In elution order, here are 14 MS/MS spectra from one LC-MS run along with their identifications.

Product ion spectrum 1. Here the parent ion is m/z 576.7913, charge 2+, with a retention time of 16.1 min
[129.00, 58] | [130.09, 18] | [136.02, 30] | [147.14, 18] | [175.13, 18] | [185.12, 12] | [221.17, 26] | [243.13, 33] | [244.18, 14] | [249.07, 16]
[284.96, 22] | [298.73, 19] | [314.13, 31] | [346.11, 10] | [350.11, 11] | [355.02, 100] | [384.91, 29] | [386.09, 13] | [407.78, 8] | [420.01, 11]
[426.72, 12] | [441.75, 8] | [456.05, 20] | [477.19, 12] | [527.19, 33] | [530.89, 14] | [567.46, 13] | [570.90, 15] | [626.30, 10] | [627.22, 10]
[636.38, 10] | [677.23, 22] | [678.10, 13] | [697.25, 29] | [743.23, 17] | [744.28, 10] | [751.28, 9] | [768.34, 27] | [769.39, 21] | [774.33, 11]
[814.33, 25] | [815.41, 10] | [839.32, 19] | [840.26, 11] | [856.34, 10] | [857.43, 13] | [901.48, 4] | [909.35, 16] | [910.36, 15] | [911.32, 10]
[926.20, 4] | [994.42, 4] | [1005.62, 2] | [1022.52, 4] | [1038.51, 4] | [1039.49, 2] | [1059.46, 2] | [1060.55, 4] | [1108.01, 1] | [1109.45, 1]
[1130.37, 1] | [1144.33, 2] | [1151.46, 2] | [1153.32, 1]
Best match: [Acetyl]-AEAAAAVSQHR
P(correct): 99%
Monoisotopic mass: 1151.5683 Da | Source protein: RING-type E3 ubiquitin transferase (rnf115.L, A0A974CB67) | Species: Xenopus laevis
Fragment matches:
175.13: y1
243.13: b2
314.13: b3
384.91: b4 or y7^2
456.05: b5
527.19: y4 or b6
626.30: y5 or b7
697.25: y6
751.28: y7-17
768.34: y7
839.32: y8
840.26: y8 M+1
1022.52: y10-17

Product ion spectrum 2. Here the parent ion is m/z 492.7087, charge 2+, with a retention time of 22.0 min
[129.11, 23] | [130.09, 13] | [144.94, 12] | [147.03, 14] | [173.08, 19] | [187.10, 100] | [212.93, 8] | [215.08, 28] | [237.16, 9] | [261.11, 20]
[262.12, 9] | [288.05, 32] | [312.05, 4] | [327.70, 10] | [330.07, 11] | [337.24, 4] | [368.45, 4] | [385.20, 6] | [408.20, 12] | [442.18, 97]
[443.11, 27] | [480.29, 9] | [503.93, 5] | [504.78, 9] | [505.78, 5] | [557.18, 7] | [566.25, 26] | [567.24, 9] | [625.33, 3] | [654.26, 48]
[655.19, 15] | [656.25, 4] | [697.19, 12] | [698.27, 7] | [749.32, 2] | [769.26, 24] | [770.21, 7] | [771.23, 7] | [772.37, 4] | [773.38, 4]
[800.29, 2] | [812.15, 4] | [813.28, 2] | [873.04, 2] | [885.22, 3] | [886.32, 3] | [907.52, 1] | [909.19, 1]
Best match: DGDMSAFNK
P(correct): 99%
Monoisotopic mass: 983.4018 Da
Fragment matches:
129.11: y1-18
144.94: a2
147.03: y1
173.08: b2
261.11: y2
288.05: b3
408.20: y3
566.25: y5
567.24: y5 M+1
697.19: y6
698.27: y6 M+1

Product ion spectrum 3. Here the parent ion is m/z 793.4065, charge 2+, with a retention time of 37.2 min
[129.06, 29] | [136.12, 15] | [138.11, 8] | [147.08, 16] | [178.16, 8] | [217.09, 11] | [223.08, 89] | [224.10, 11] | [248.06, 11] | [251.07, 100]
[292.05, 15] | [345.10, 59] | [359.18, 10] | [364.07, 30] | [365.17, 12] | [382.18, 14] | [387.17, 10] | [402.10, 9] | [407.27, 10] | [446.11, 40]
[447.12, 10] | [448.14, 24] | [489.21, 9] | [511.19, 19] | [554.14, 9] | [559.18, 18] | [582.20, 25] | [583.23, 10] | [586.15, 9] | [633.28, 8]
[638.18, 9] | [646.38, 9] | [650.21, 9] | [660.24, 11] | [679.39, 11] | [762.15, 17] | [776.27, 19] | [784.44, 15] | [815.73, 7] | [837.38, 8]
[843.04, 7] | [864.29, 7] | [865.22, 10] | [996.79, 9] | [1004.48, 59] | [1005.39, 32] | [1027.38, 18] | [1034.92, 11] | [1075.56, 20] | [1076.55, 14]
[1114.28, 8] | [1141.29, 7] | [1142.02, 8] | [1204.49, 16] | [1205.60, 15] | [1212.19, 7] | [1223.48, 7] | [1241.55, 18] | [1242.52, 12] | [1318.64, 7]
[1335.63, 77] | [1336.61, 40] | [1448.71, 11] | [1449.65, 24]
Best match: HLMEAPANYITPTK
P(correct): 99%
Monoisotopic mass: 1584.7970 Da | Source protein: Cytosol aminopeptidase (lap3.L, A0A974I2Y8) | Species: Xenopus laevis
Fragment matches:
129.06: y1-18
136.12: immonium Y
147.08: y1
223.08: a2
248.06: y2
251.07: b2
345.10: y3
364.07: b3-18
382.18: b3
446.11: y4
447.12: y4 M+1
511.19: b4
554.14: a5
559.18: y5
582.20: b5
583.23: b5 M+1
679.39: b6
784.44: parent-18^2
864.29: b8
1004.48: y9
1005.39: y9 M+1
1027.38: b9
1075.56: y10
1076.55: y10 M+1
1204.49: y11
1205.60: y11 M+1
1223.48: b11-18
1241.55: b11
1242.52: b11 M+1
1318.64: y12-17
1335.63: y12
1336.61: y12 M+1
1448.71: y13

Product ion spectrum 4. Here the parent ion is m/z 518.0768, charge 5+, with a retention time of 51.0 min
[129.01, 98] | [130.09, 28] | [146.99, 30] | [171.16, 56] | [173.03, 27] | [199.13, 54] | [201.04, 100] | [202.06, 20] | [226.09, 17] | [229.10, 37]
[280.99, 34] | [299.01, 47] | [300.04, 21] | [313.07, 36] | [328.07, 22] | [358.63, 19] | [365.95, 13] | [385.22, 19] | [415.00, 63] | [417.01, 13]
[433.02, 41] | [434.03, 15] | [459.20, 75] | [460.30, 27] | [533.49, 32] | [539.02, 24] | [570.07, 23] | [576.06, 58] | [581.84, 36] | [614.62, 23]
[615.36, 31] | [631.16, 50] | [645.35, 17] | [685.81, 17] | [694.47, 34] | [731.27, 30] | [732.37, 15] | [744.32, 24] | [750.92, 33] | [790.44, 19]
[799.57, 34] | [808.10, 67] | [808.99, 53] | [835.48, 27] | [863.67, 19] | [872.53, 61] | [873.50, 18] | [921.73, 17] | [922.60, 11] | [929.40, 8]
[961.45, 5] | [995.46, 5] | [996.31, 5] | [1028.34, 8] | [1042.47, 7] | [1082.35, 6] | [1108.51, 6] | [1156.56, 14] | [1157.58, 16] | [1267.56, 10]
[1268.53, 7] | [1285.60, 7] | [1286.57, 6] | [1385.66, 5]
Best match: VVEGMDIVENLDRLGSQSGKPSKK
P(correct): 99%
Monoisotopic mass: 2585.3483 Da
Fragment matches:
129.01: y1-18
146.99: y1
171.16: a2
199.13: b2
328.07: b3
385.22: b4
459.20: y4
460.30: y4 M+1
539.02: y15^3
581.84: y16^3
631.16: b6
685.81: y13-17^2 or y13-18^2
694.47: y13^2
731.27: y7
732.37: y7 M+1
744.32: b7
750.92: y14^2
808.10: y15^2
872.53: y16^2
921.73: y17^2
929.40: y9-17
1156.56: b22^2

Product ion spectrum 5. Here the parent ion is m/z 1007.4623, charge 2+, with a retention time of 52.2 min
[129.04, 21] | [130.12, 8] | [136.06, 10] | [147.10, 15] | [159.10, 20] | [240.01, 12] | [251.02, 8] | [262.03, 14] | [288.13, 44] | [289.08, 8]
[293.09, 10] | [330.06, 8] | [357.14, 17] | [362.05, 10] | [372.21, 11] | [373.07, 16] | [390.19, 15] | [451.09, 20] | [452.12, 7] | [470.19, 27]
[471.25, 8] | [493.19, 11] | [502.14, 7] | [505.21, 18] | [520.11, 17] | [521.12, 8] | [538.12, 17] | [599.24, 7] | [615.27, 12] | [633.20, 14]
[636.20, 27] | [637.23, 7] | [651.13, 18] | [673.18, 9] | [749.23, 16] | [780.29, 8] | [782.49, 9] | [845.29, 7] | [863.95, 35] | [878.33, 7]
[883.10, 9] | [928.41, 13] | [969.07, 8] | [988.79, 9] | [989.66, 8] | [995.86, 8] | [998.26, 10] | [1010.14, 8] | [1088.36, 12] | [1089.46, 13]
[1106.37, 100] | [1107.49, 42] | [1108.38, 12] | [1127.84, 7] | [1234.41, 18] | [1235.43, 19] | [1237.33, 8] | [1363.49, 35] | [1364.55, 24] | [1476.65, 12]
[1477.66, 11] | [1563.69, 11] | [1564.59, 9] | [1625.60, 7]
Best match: SAEYSIEKPMEIMDQDK
P(correct): 99%
Monoisotopic mass: 2012.9071 Da
Fragment matches:
129.04: y1-18
136.06: immonium Y
147.10: y1
159.10: b2
262.03: y2
288.13: b3
372.21: y3-18
373.07: y3-17
390.19: y3
451.09: b4
452.12: b4 M+1
505.21: y4
520.11: b5-18
521.12: b5-18 M+1
538.12: b5
633.20: b6-18
636.20: y5
637.23: y5 M+1
651.13: b6
749.23: y6
780.29: b7
782.49: y13^2
863.95: y14^2
878.33: y7
928.41: y15^2
998.26: parent-18^2
1088.36: y9-18
1089.46: y9-17
1106.37: y9
1107.49: y9 M+1
1234.41: y10
1363.49: y11
1364.55: y11 M+1
1476.65: y12
1477.66: y12 M+1
1563.69: y13
1564.59: y13 M+1

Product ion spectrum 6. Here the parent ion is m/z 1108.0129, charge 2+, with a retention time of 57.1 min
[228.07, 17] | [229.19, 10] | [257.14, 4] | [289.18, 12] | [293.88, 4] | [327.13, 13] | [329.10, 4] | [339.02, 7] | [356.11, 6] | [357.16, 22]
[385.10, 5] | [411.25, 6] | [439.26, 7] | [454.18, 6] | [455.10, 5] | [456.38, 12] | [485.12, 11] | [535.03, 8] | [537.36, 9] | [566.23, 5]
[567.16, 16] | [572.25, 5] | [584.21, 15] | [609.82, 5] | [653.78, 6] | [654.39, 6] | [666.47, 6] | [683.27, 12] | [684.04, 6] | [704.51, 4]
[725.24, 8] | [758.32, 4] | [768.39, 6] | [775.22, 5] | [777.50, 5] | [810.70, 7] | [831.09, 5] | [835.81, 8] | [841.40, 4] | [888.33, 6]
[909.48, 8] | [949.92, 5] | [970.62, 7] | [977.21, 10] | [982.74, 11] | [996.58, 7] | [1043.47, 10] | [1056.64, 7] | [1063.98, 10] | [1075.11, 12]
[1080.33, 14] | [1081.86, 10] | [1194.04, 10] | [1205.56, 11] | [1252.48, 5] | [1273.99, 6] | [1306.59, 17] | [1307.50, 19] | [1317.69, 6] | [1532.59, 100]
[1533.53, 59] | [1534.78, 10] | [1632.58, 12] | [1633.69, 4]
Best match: VEQVQVPEPESSELEMDNR
P(correct): 99%
Monoisotopic mass: 2214.0110 Da
Fragment matches:
289.18: y2
329.10: a3
339.02: b3-18
357.16: b3
439.26: b4-17
456.38: b4
535.03: y4
566.23: b5-18
567.16: b5-17
584.21: b5
653.78: y11^2
666.47: b6-17
683.27: b6
777.50: y6
888.33: y7-18
909.48: b8
1080.33: y9
1205.56: b11-17
1306.59: y11
1532.59: y13
1533.53: y13 M+1

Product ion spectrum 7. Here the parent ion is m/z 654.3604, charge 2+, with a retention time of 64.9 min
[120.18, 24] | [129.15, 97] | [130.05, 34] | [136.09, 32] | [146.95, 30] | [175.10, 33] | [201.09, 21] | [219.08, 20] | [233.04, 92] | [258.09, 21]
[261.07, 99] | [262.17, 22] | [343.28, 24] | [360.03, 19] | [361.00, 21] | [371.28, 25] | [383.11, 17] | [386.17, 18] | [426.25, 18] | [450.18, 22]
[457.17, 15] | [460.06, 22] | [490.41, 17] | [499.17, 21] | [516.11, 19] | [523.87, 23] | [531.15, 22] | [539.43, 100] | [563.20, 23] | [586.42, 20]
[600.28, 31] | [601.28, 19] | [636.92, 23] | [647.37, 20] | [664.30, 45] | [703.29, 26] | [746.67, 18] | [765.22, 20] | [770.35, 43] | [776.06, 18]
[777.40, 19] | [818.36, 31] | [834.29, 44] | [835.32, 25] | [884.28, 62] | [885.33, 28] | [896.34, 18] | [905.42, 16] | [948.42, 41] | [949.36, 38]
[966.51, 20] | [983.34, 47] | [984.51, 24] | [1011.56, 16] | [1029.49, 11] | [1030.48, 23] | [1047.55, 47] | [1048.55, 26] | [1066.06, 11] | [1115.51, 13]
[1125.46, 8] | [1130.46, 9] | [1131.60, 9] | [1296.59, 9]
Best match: LFVNGLTLAGM[Oxidation]R
P(correct): 99%
Monoisotopic mass: 1306.7067 Da | Source protein: Profilin (pfn1.L, Q3KQ82) | Species: Xenopus laevis
Fragment matches:
120.18: immonium F
175.10: y1
233.04: a2
261.07: b2
360.03: b3
450.18: y4
457.17: b4-17
531.15: b5
563.20: y5
664.30: y6
777.40: y7
834.29: y8
835.32: y8 M+1
948.42: y9
1029.49: y10-18
1030.48: y10-17
1047.55: y10
1048.55: y10 M+1
1115.51: b11-18

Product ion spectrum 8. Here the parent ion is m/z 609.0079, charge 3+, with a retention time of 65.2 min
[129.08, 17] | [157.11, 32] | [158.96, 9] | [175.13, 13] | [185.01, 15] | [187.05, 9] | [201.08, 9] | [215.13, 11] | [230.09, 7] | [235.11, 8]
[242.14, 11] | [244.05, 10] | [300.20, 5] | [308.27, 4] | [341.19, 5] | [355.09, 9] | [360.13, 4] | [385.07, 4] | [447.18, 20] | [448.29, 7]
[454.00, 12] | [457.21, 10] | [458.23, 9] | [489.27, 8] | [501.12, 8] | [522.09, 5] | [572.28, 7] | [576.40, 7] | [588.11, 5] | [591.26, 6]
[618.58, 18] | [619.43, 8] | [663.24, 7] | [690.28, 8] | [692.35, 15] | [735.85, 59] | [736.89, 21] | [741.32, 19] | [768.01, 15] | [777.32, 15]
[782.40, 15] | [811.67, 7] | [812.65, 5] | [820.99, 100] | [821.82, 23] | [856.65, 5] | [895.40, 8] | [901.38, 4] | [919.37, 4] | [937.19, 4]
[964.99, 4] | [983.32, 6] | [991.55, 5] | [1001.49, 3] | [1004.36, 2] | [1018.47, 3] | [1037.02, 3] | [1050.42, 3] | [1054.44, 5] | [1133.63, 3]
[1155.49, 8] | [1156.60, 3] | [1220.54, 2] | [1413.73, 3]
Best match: LSLVSAVTAELPEDKPR
P(correct): 90%
Monoisotopic mass: 1823.9993 Da | Source protein: Queuine tRNA-ribosyltransferase accessory subunit 2 (qtrt2, Q6DF96) | Species: Xenopus laevis
Fragment matches:
157.11: y1-18
175.13: y1
201.08: b2
591.26: b12^2
663.24: y12^2
741.32: y6
777.32: b15^2
856.65: y16^2
983.32: y8
1054.44: y9
1155.49: y10
1156.60: y10 M+1

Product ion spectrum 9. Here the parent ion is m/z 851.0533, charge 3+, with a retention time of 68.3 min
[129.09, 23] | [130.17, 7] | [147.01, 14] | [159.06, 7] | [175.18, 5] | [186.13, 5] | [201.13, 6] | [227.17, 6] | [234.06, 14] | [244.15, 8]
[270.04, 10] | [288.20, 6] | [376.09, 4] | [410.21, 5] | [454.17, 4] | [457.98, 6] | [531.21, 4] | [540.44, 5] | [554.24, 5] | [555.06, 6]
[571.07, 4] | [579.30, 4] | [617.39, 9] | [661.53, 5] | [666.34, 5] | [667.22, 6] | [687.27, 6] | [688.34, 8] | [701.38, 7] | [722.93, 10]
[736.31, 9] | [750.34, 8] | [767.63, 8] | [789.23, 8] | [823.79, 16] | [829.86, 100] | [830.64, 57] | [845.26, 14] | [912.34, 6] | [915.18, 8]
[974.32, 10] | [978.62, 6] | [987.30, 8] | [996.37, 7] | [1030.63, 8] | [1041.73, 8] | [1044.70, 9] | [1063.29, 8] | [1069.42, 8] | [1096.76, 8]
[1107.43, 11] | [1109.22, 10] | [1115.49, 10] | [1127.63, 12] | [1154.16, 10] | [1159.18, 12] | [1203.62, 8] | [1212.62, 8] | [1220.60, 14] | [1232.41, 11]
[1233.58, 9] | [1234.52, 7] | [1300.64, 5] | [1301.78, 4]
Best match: SVDRM[Oxidation]EDEELVSEFRTFCQSK
P(correct): 90%
Monoisotopic mass: 2550.1367 Da | Source protein: acetyl-CoA carboxylase (LOC108715603, A0A1L8HZX3) | Species: Xenopus laevis
Fragment matches:
129.09: y1-18
147.01: y1
159.06: a2
234.06: y2
457.98: b4
554.24: b9^2
666.34: y11^2
722.93: y12^2
845.26: parent-18^3
974.32: y16^2
1107.43: b9
1220.60: b10
1232.41: y10 or y20^2

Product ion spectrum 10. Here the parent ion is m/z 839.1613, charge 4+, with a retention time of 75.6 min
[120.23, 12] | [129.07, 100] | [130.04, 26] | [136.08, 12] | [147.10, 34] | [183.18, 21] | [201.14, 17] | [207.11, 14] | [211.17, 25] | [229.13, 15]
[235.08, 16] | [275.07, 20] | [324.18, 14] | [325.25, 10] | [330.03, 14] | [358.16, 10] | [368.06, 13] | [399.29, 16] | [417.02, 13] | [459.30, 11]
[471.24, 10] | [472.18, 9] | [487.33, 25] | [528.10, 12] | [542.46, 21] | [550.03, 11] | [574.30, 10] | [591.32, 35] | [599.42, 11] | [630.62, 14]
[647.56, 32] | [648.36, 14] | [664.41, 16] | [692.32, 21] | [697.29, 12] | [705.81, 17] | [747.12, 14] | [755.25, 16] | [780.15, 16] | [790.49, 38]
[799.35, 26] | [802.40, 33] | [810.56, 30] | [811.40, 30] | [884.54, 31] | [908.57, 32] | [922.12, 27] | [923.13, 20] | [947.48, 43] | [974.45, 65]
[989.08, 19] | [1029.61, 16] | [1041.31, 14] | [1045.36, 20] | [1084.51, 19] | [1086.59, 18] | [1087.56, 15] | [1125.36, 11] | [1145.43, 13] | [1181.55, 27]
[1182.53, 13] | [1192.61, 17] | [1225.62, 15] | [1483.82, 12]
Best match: FSLCVLGDQQHCDEAKAVDLPHMDIEALKK
P(correct): 90%
Monoisotopic mass: 3352.6254 Da
Fragment matches:
129.07: y1-18
147.10: y1
207.11: a2
235.08: b2
275.07: y2
330.03: b3-18
459.30: y4
591.32: y10^2
692.32: a7
755.25: y20^3 or y13^2
790.49: y14^2
799.35: y7-17
947.48: y8
1084.51: y9
1181.55: y10
1182.53: y10 M+1
1483.82: b27^2

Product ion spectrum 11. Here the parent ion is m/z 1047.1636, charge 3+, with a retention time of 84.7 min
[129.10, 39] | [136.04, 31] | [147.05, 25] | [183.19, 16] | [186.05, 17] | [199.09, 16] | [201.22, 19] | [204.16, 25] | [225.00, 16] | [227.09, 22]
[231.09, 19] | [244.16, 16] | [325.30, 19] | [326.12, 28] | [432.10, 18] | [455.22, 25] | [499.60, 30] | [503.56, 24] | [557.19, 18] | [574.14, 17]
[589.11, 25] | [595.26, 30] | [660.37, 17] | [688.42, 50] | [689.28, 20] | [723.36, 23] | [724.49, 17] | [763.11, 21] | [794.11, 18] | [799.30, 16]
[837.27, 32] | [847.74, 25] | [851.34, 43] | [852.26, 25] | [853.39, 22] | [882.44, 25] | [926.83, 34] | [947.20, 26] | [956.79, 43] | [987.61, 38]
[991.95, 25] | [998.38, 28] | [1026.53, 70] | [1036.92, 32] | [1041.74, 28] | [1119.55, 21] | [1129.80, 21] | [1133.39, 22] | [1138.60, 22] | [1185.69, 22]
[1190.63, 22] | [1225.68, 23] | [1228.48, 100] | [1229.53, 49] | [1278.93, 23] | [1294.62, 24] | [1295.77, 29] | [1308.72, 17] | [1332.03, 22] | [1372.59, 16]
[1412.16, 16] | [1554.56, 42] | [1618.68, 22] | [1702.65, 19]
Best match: RGFEVVYM[Oxidation]TEPIDEYCVQQLKEFDGK
P(correct): 90%
Monoisotopic mass: 3138.4678 Da
Fragment matches:
129.10: a1 or y1-18
136.04: immonium Y
147.05: y1
186.05: a2 or y2-18
204.16: y2
499.60: b8^2
589.11: b5
595.26: y5
660.37: a6
688.42: b6
689.28: b6 M+1
723.36: y6
794.11: y13^2
851.34: y14^2 or b7
956.79: y16^2
998.38: b8
1228.48: b10
1229.53: b10 M+1
1294.62: y11

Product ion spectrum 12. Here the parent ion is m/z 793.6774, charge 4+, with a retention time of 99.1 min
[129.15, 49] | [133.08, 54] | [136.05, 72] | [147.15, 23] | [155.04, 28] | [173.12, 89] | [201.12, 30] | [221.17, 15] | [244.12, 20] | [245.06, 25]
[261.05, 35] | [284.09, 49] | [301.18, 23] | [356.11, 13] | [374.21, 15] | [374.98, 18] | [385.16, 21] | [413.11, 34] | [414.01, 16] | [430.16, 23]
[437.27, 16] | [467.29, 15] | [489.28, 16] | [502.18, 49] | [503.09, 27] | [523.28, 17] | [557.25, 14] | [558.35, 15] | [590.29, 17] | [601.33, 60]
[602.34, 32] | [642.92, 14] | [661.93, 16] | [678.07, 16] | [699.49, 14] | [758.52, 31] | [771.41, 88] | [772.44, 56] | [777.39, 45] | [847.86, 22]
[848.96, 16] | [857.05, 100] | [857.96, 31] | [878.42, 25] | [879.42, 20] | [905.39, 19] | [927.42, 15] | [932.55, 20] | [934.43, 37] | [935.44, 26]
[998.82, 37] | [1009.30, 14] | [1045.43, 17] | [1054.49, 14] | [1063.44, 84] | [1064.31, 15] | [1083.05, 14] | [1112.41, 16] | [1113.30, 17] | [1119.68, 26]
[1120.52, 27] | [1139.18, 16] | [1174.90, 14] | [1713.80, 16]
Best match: KTLDVTVEKPEDPLFPADELYGIVGANLK
P(correct): 90%
Monoisotopic mass: 3170.6751 Da
Fragment matches:
129.15: y1-18
136.05: immonium Y
147.15: y1
301.18: y6^2
356.11: y3-18
374.21: y3
430.16: a4
502.18: y5
557.25: b5
601.33: y6
771.41: y8
772.44: y8 M+1
847.86: b15-18^2
857.05: b15^2
905.39: b16^2
934.43: y9
935.44: y9 M+1
998.82: b18^2
1009.30: b28^3 or y28-18^3
1054.49: b19-17^2 or b19-18^2
1063.44: b19^2
1119.68: b20^2

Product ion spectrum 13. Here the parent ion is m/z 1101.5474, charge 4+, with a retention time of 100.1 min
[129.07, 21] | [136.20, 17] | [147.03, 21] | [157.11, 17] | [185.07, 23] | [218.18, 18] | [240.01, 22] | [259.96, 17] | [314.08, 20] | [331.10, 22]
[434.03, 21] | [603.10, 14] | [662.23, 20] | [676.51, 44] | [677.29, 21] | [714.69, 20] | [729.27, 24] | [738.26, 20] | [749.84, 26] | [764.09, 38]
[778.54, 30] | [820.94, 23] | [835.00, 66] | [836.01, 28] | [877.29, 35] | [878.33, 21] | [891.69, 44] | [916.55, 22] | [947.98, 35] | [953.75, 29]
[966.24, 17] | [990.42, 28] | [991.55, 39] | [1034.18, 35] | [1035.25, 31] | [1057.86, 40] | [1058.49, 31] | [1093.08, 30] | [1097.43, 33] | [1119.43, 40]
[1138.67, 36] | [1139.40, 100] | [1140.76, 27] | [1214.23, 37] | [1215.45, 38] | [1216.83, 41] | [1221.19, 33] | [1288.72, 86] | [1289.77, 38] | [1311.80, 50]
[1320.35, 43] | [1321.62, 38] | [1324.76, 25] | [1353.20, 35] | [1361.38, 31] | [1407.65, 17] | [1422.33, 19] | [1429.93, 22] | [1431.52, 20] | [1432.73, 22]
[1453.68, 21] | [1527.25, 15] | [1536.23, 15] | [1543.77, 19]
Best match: LAEQVTDERTAHFGLLFDEYQGLSHLEALEILSNESEAK
P(correct): 99%
Monoisotopic mass: 4402.1605 Da | Source protein: protein NOXP20 isoform X1 (fam114a1.L, A0A1L8HTP8) | Species: Xenopus laevis
Fragment matches:
129.07: y1-18
147.03: y1
157.11: a2
185.07: b2
218.18: y2
314.08: b3
434.03: y4
676.51: b12^2
729.27: a7
749.84: b13^2
764.09: y7
778.54: b14^2
835.00: b15^2
877.29: y8
878.33: y8 M+1
891.69: b16^2
990.42: y9
1034.18: b27^3 or y19^2
1119.43: y10
1138.67: b30^3
1214.23: b11 or b32^3
1311.80: y23^2
1353.20: b36^3
1361.38: b24^2
1429.93: b25^2
1432.73: y13
1453.68: y26^2
1527.25: y27^2

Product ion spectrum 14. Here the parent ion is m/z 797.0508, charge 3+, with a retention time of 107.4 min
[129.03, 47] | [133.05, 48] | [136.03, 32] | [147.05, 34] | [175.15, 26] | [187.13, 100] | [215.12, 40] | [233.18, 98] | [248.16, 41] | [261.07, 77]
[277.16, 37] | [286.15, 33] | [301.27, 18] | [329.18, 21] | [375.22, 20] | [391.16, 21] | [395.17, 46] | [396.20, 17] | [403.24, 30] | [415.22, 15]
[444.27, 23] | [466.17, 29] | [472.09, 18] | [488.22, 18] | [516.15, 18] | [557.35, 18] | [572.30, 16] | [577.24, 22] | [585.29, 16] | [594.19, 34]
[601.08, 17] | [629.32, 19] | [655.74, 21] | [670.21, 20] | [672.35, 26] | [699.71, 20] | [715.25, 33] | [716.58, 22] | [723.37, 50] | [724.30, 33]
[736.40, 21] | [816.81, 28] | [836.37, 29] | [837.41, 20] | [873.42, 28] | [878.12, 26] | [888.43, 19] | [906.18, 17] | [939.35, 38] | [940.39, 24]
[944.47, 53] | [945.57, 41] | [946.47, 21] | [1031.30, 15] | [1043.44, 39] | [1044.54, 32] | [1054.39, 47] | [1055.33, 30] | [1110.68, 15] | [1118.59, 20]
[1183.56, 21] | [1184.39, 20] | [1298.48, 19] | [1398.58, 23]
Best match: LFIGGLNFETNEDCLEQAFTK
P(correct): 99%
Monoisotopic mass: 2388.1308 Da | Source protein: Cold-inducible RNA-binding protein A (cirbp-a, O93235) | Species: Xenopus laevis
Fragment matches:
129.03: y1-18
147.05: y1
233.18: a2
248.16: y2
261.07: b2
301.27: b6^2
395.17: y3
396.20: y3 M+1
466.17: y4
488.22: b5
577.24: y5-17
594.19: y5
699.71: y12^2
715.25: b7
723.37: y6
836.37: y7
939.35: y8
940.39: y8 M+1
1054.39: y9
1055.33: y9 M+1
1183.56: y10
1398.58: y12

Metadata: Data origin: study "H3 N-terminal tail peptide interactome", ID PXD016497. The origin of the sample is Xenopus laevis. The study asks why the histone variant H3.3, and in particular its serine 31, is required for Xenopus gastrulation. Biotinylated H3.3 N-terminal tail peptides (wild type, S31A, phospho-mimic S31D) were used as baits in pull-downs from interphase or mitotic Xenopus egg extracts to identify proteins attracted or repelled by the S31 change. Sample details: material: egg extract; extract: biotinylated H3.3 N-terminal tail peptide pull-down, streptavidin beads. Digestion: trypsin. The mass spectrometer used was Orbitrap Fusion, with HCD as the fragmentation method. The fragment scans are low resolution (about ±0.5 m/z).